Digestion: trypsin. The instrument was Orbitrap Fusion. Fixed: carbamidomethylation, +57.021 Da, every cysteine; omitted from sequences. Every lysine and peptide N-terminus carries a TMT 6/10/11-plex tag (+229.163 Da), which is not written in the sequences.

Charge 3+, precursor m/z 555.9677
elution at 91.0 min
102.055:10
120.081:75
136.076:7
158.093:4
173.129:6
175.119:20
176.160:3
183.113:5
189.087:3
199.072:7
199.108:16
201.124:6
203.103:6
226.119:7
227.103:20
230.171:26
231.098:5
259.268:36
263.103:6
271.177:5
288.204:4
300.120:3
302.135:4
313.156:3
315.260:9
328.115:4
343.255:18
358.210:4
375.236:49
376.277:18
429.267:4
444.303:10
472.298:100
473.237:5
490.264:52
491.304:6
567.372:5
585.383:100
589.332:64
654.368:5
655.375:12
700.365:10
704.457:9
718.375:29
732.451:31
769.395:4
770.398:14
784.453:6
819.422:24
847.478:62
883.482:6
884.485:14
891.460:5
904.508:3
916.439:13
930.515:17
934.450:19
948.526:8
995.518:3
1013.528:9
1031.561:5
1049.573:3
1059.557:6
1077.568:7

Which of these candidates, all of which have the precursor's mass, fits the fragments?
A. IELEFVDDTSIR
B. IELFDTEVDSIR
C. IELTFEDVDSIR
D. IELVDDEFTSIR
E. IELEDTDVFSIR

B, i.e. IELFDTEVDSIR.

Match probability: 0.99
Annotation:
m/z 585.383: b3
m/z 472.298: b2
m/z 120.081: Imm-F
m/z 589.332: y5
m/z 847.478: b5
m/z 490.264: y4
m/z 375.236: y3
m/z 732.451: b4
m/z 718.375: y6
m/z 230.171: tag ion
m/z 819.422: y7
m/z 175.119: y1
m/z 934.450: y8
m/z 343.255: b1
m/z 930.515: b6-H2O
m/z 916.439: y8-H2O
m/z 700.365: y6-H2O
m/z 102.055: Imm-E
m/z 444.303: a2
m/z 315.260: a1
m/z 704.457: a4
m/z 948.526: b6
m/z 1077.568: b7
m/z 263.103: int FD
m/z 173.129: int SI-CO
m/z 201.124: int SI
m/z 203.103: int TE-CO
m/z 1059.557: b7-H2O
m/z 271.177: y2-NH3
m/z 231.098: int TE
m/z 567.372: b3-H2O
m/z 183.113: int SI-H2O
m/z 473.237: y4-NH3
m/z 158.093: y1-NH3
m/z 288.204: y2
m/z 358.210: y3-NH3
m/z 302.135: int VDS
m/z 1049.573: a7